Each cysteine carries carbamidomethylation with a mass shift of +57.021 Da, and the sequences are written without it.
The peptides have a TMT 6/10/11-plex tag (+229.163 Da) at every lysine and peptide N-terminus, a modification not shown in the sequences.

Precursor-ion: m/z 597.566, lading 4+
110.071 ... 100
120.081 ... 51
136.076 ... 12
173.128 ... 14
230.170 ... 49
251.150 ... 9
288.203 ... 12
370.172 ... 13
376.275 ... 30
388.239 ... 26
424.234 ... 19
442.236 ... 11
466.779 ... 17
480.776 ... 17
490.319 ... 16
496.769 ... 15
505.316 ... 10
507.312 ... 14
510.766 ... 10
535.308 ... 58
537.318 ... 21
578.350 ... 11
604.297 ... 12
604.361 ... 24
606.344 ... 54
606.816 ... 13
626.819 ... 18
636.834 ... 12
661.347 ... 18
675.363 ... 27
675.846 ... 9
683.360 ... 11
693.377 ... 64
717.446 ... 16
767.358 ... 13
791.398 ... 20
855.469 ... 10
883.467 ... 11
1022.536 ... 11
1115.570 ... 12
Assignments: 370.172 y3 +HVD, 1115.570 y7, 626.819 y8^2 +H, 683.360 y9^2 +L, 791.398 y11^2 +SE, 388.239 b2 +GT, 535.308 b3 +F, 606.344 b4 +A, 693.377 b5 +S, 1022.536 b8 +LSE, 675.363 b5-H2O, 507.312 a3, 578.350 a4, 251.150 int. LH, 110.071 immonium H, 120.081 immonium F, 230.170 whole tag
First choice: GTFASLSELHCDKLHVD
Certainty: 99%
Mods: only the fixed ones; Monoisotopic mass: 2386.2357 Da; Intensity explained: 61%; Bond coverage: 9 of 16; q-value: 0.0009; Peptide ends: one end was not made by the enzyme; Order not fixed by the main ion series: G1-T2, S7-E8, C11-L14, H15-D17

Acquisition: Organism of origin: Mus musculus. Sample details: strain: C57BL/6N; sex: male and female mixed in TMT set. Protein digestion was performed with trypsin. Fragmentation was carried out by HCD, with Orbitrap Exploris 240 as the instrument.